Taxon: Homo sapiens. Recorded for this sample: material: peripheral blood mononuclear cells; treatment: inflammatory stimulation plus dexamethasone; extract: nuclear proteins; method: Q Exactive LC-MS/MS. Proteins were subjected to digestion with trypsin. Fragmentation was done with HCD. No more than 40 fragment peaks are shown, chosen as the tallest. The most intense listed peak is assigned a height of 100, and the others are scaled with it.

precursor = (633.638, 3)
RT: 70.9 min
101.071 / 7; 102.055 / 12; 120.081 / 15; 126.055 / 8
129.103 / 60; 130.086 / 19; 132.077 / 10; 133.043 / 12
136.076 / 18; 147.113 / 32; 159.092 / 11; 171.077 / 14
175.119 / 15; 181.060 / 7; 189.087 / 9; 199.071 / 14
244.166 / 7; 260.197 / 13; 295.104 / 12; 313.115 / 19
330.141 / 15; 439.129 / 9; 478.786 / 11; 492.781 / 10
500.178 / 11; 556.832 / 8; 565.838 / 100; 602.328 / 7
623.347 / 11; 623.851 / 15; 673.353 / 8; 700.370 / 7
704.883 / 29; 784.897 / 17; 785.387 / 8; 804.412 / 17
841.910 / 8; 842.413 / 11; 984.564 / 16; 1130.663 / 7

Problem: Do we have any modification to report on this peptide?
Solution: Yes, record carbamidomethylation on C4.

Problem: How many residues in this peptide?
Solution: Residue count: 15.

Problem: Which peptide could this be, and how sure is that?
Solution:
1) ESNC(cam)YDPERVKNFLK [99%]

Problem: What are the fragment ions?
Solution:
a1 102.055
immonium F 120.081
y1-H2O 129.103
y1-NH3 130.086
immonium C(cam) 133.043
immonium Y 136.076
y1 147.113
a2 189.087
b2-H2O 199.071
y2 260.197
b3-H2O 313.115
int. C(cam)YD 439.129
y9-H2O^2 556.832
y9^2 565.838
y10^2 623.347
y10^2 isotope 623.851
y11^2 704.883
y12^2 784.897
y13^2 841.910
y13^2 isotope 842.413
y9 1130.663

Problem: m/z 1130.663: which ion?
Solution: The peak at m/z 1130.663 is the ion y9, which here means the last 9 residues (PERVKNFLK), charge 1+.

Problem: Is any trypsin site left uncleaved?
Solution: The sequence shows 2: after R9 and K11.